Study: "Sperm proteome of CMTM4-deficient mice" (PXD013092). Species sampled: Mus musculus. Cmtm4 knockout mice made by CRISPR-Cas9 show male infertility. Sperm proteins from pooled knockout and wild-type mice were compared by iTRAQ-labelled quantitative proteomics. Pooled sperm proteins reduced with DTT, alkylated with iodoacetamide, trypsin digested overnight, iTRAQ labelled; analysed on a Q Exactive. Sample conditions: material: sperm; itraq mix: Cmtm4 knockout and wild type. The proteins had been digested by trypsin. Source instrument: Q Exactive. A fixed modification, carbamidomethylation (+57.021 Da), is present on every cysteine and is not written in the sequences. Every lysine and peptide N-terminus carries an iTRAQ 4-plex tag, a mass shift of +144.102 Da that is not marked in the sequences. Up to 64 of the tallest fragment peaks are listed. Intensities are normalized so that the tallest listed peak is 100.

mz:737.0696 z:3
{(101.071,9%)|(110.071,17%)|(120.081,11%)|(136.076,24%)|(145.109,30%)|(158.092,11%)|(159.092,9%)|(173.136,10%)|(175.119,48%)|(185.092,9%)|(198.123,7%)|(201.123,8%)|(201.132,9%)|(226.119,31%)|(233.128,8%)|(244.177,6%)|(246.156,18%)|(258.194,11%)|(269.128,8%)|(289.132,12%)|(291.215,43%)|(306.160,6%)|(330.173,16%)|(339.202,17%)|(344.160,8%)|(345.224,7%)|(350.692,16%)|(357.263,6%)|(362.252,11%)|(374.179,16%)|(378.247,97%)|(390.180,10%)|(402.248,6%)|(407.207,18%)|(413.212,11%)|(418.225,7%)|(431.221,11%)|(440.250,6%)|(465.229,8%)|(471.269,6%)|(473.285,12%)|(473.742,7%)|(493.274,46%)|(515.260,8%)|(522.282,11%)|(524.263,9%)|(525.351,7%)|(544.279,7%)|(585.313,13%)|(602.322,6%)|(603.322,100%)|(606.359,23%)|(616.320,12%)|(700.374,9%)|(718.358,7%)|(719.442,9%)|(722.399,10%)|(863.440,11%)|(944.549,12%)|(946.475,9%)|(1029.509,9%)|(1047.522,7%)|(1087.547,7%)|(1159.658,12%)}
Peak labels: 291.215: y1 | 378.247: y2 | 493.274: y3 | 606.359: y4 | 719.442: y5 | 944.549: y7 | 258.194: b1 | 345.224: b2 | 402.248: b3 | 603.322: b5 | 700.374: b6 | 863.440: b7 | 471.269: b4-H2O | 585.313: b5-H2O | 946.475: b8-H2O | 1047.522: b9-H2O | 198.123: PQ-CO internal | 201.123: TV internal | 226.119: PQ internal | 339.202: PQI internal | 440.250: TPQI internal | 101.071: imm(Q) | 136.076: imm(Y) | 145.109: intact tag
Top hit: LSGSNPYTTVTPQIIN(+0.98)SK
How sure: 0.99
Mods: deamidation on N16 | Monoisotopic mass: 2208.1881 Da | Taxon: Mus musculus | Precursor neutral mass: 2208.187 Da | Residues whose order the peaks leave open: S4-N5, T8-T11, P12-Q13